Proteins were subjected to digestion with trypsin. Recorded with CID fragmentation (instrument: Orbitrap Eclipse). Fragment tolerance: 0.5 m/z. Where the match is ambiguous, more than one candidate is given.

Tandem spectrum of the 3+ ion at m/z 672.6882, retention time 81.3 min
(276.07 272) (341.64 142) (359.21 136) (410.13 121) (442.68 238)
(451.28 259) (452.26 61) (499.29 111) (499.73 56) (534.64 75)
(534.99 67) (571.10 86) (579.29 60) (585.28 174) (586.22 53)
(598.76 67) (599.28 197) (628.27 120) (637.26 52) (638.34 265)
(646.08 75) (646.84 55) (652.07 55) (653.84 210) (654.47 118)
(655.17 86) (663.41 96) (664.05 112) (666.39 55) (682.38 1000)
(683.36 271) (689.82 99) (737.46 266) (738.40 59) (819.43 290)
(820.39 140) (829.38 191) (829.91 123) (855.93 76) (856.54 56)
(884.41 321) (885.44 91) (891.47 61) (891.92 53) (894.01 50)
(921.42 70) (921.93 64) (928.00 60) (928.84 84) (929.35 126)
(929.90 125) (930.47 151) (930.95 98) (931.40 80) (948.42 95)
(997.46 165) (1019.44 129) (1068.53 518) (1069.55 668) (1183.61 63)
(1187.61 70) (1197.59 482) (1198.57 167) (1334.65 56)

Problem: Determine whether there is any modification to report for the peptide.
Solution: Yes. Modification(s): a TMTpro tag on the N-terminus.

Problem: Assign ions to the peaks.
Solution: 359.21 -> y3 +SPR; 585.28 -> y5 +PE; 682.38 -> y6 +P; 341.64 -> y6^2+; 819.43 -> y7 +H; 410.13 -> y7^2+; 948.42 -> y8 +E; 1019.44 -> y9 +A; 689.82 -> y12^2+ +VFL; 638.34 -> b3 +[+304.2071]-AFD; 737.46 -> b4 +V; 884.41 -> b5 +F; 442.68 -> b5^2+; 997.46 -> b6 +L; 1068.53 -> b7 +A; 534.99 -> b7^2+; 1197.59 -> b8 +E; 599.28 -> b8^2+; 1334.65 -> b9 +H; 829.38 -> b12^2+ +PPE; 921.42 -> b14^2+ +SP; 930.47 -> y8-H2O; 856.54 -> a5; 586.22 -> y5 isotope; 683.36 -> y6 isotope; 820.39 -> y7 isotope; 885.44 -> b5 isotope; 1198.57 -> b8 isotope

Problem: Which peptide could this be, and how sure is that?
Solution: [+304.2071]-AFDVFLAEHPPESPR
Est. probability: 0.99

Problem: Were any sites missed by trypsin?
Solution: None present.

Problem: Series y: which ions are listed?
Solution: y3, y5, y6, y7, y8, y9 and y12.